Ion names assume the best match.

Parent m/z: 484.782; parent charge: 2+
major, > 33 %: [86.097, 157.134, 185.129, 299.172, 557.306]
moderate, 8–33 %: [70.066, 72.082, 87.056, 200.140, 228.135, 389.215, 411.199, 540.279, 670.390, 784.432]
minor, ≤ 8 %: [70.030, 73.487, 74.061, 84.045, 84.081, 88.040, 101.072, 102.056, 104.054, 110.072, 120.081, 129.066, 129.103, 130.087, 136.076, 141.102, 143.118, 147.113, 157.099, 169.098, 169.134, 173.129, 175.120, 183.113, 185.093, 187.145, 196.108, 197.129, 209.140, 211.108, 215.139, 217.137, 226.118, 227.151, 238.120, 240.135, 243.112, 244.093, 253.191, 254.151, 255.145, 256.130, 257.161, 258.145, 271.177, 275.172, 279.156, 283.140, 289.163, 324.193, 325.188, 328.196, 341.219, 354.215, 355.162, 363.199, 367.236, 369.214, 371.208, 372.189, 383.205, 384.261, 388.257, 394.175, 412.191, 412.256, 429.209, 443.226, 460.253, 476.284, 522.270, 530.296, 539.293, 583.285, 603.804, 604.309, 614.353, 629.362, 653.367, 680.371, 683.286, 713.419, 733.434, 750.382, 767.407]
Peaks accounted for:
immonium P: 70.066
immonium Q-NH3: 84.045
immonium K-NH3: 84.081
immonium L/I: 86.097
immonium N: 87.056
immonium Q: 101.072
y1-H2O: 129.103
y1-NH3: 130.087
internal PA-CO: 141.102
y1: 147.113
a2: 157.134
internal PA: 169.098
b2: 185.129
internal LN-CO: 200.140
internal LN: 228.135
y2-H2O: 257.161
y2-NH3: 258.145
a3: 271.177
y2: 275.172
y5^2: 279.156
internal PAN: 283.140
b3: 299.172
internal NLP: 325.188
internal LNL: 341.219
y3-H2O: 371.208
y3-NH3: 372.189
a4: 384.261
y3: 389.215
internal PANQ: 411.199
b4: 412.256
y4-NH3: 443.226
y4: 460.253
y5-NH3: 540.279
y5: 557.306
y6-NH3: 653.367
y6: 670.390
y7-NH3: 767.407
y7: 784.432
Proposed peptide: ALNLPANQK
Certainty: 99%
Elemental formula: C42H73N13O13
Calculated monoisotopic mass: 967.5451 Da
Explained intensity: 80%
Cleavages seen: 7 of 8
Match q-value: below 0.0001
Protein match: WD repeat and HMG-box DNA-binding protein 1 (Wdhd1, P59328)
Position in protein: 1101-1109
Measured neutral mass: 967.549 Da
Order taken from the database: A1-L2

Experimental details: The sample was sourced from Mus musculus. The peptides result from digestion with trypsin. Spectra were recorded on Q Exactive Plus using HCD fragmentation.